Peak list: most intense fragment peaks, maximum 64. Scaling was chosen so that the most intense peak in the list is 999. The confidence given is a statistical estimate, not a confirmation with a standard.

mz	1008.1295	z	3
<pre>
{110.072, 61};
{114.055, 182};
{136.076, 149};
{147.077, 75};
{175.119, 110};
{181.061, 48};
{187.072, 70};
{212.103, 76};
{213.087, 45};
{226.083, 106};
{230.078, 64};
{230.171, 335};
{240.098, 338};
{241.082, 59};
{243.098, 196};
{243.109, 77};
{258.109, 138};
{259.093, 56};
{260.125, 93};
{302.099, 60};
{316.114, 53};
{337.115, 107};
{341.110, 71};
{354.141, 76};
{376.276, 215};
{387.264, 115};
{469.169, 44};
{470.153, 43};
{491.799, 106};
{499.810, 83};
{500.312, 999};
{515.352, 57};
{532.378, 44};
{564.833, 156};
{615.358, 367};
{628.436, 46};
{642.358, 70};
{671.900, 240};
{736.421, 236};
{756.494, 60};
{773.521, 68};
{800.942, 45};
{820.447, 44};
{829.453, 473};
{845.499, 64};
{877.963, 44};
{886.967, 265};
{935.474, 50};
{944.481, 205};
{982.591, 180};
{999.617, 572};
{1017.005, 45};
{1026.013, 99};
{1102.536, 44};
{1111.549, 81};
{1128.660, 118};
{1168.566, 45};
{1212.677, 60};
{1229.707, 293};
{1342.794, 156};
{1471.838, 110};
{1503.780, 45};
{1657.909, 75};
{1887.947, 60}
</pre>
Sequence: [Acetyl]-AEQNDSNGNYDDGEEITEPEQLRK[TMT6plex], 99%
PTMs: acetylation on the N-terminus and a TMT 6/10/11-plex tag on K24
Chemical formula: C121[13C]4H193N34[15N]O52
Precursor mass error: +0.9 ppm
Share of listed intensity explained: 86%
From protein: Heterogeneous nuclear ribonucleoprotein 87F (Hrb87F, P48810)
Organism: Drosophila melanogaster
Neutral mass: 3021.367 Da
Order not fixed by the main ion series: Q3-S6, G8-N9, P19-E20, Q21-L22
Ions assigned: 114.055 [b1]; 136.076 [Imm-Y]; 187.072 [internal-GE]; 230.078 [internal-ND]; 230.171 [intact tag]; 240.098 [internal-EQ-H2O]; 241.082 [internal-EE-H2O]; 243.098 [b2]; 243.109 [internal-QN]; 258.109 [internal-EQ]; 259.093 [internal-EE]; 302.099 [internal-DGE]; 316.114 [internal-GEE]; 376.276 [y1]; 387.264 [y4^2+]; 491.799 [y6-NH3^2+]; 500.312 [y6^2+]; 515.352 [y2-NH3]; 532.378 [y2]; 564.833 [y7^2+]; 615.358 [y8^2+]; 628.436 [y3-NH3]; 671.900 [y9^2+]; 736.421 [y10^2+]; 756.494 [y4-NH3]; 773.521 [y4]; 800.942 [y11^2+]; 820.447 [y12-H2O^2+]; 829.453 [y12^2+]; 877.963 [y13-H2O^2+]; 886.967 [y13^2+]; 935.474 [y14-H2O^2+]; 944.481 [y14^2+]; 982.591 [y6-NH3]; 999.617 [y6]; 1017.005 [y15-H2O^2+]; 1026.013 [y15^2+]; 1102.536 [y17-H2O^2+]; 1111.549 [y17^2+]; 1128.660 [y7]; 1168.566 [y18^2+]; 1212.677 [y8-NH3]; 1229.707 [y8]; 1342.794 [y9]; 1471.838 [y10]; 1657.909 [y12]; 1887.947 [y14]

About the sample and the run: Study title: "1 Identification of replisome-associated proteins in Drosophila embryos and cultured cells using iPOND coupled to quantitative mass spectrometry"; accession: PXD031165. Organism: Drosophila melanogaster. Sample details: extract: iPOND streptavidin pull-down of EdU-labelled nascent chromatin; multiplexed conditions: EdU pulse and thymidine chase replicates. Protease: trypsin. Peptides were fragmented with HCD.